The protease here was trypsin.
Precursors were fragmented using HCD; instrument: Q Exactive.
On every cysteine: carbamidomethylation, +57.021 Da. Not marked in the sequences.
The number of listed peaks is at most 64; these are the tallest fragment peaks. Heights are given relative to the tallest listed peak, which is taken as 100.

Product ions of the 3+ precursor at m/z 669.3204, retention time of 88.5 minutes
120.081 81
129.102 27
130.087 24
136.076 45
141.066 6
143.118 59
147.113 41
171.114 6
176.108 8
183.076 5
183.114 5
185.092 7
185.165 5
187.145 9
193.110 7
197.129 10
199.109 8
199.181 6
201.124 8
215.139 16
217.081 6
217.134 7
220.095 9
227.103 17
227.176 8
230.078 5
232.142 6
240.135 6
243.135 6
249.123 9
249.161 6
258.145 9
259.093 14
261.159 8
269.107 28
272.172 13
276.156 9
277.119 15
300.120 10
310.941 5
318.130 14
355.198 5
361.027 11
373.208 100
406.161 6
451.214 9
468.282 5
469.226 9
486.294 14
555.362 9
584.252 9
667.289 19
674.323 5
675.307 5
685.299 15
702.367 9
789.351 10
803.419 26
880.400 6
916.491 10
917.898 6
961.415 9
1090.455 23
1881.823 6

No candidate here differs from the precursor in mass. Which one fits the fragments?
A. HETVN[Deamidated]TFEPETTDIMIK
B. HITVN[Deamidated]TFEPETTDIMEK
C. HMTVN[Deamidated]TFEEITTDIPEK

Answer: C

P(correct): 99%
Peaks accounted for:
373.208 → y3
120.081 → Imm-F
147.113 → y1
269.107 → b2
129.102 → y1-H2O
803.419 → y7
130.087 → y1-NH3
1090.455 → b9
667.289 → b6-H2O
227.103 → internal PE
215.139 → internal IT
685.299 → b6
277.119 → internal FE
259.093 → internal EE
318.130 → internal TTD
486.294 → y4
300.120 → internal TTD-H2O
197.129 → internal IT-H2O
916.491 → y8
276.156 → y2
249.123 → internal TF
961.415 → b8
702.367 → y6
451.214 → b4-H2O
469.226 → b4
584.252 → b5
187.145 → internal IT-CO
258.145 → y2-H2O
201.124 → internal TV
199.109 → internal PE-CO
406.161 → internal FEE
243.135 → internal EI
217.081 → internal N[Deamidated]T
355.198 → y3-H2O
183.114 → internal TV-H2O
468.282 → y4-H2O